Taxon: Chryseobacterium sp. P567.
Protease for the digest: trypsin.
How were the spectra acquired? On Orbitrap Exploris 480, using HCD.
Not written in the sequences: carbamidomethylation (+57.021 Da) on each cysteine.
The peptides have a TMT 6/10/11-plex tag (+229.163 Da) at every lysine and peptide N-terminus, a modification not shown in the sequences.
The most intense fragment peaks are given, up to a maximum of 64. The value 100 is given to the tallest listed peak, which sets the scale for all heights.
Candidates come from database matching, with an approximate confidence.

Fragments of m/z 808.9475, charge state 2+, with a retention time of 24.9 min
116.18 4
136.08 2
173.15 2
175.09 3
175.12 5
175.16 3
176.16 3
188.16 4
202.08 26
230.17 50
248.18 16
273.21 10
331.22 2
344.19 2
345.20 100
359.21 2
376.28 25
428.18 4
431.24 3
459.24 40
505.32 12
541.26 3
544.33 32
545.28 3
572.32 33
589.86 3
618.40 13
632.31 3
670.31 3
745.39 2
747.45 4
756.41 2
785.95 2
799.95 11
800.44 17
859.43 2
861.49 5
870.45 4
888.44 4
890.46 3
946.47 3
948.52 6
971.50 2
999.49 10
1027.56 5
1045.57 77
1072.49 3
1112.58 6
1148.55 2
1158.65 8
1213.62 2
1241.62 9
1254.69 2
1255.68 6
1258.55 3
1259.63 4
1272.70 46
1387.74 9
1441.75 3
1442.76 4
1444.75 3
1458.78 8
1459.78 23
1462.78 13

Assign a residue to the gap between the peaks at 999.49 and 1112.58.
The step is 113.09; leucine or isoleucine (L/I) has residue mass 113.08 and matches it.

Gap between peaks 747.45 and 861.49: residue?
With a residue mass of 114.04, asparagine (N) matches the gap of 114.04.

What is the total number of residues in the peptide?
It contains 10 residues.

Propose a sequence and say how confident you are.
N(deam)NIPSNELEK [almost certain, 99%]

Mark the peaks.
* 345.20 = b_1
* 1045.57 = y_7
* 230.17 = intact tag
* 1272.70 = y_9
* 459.24 = b_2
* 572.32 = b_3
* 544.33 = a_3
* 376.28 = y_1
* 800.44 = p-NH3^2
* 618.40 = y_3
* 505.32 = y_2
* 799.95 = p-H2O^2
* 999.49 = b_7
* 1241.62 = b_9
* 1158.65 = y_8
* 948.52 = y_6
* 1112.58 = b_8
* 1255.68 = y_9-NH3
* 1027.56 = y_7-H2O
* 861.49 = y_5
* 870.45 = b_6
* 747.45 = y_4
* 428.18 = internal PSNE
* 431.24 = y_5^2
* 670.31 = internal PSNELE
* 541.26 = internal PSNEL
* 1254.69 = y_9-H2O
* 971.50 = a_7
* 1213.62 = a_9
* 756.41 = b_5

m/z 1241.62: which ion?
The peak at m/z 1241.62 is b_9: the first 9 residues (NNIPSNELE), charge 1+.

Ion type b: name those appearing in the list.
b1, b2, b3, b5, b6, b7, b8 and b9.

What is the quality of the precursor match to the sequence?
The error is -1.1 ppm, given a calculated m/z of 808.9484.